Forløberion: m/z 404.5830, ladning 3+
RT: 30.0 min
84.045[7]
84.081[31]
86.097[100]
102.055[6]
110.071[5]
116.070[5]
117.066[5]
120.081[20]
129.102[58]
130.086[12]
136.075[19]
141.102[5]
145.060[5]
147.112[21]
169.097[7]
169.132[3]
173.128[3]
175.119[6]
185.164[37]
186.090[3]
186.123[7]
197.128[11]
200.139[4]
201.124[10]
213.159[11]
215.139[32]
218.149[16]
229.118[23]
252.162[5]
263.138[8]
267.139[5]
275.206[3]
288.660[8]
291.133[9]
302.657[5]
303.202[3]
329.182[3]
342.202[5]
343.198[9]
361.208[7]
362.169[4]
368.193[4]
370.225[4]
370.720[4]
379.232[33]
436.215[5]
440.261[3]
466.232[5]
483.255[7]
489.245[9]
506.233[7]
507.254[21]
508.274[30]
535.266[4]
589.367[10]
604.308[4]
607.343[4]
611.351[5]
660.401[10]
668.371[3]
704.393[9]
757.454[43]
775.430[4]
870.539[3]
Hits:
- IVEIPASNLKK (very high)
Molecular formula: C55H98N14O16
Precursor error: -1.1 ppm
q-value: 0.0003
Precursor neutral mass: 1210.727 Da
Residues the ladder does not order: I1-V2, S7-L9
Peak labels:
* 147.112 = y1
* 275.206 = y2
* 589.367 = y5
* 660.401 = y6
* 757.454 = y7
* 379.232 = y7++
* 870.539 = y8
* 213.159 = b2
* 342.202 = b3
* 129.102 = y1-H2O
* 130.086 = y1-NH3
* 370.225 = y7-H2O++
* 370.720 = y7-NH3++
* 185.164 = a2
* 483.255 = int(PASNL)
* 611.351 = int(PASNLK)
* 84.045 = Imm-E-H2O
* 84.081 = Imm-K-NH3
* 86.097 = Imm-L/I
* 102.055 = Imm-E

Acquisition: Origin (species): Maribacter sp. MAR_2009_72. Conditions of this sample: strain: MAR_2009_72 (DSM 29384); material: cells; medium: HaHa_100V with 0.3 g/L casamino acids; treatment: galactose; dose: 2 g/L; time: harvest at OD600 0.25. Peptides were produced with trypsin as the protease. MS instrument: Q Exactive HF | fragmentation: HCD.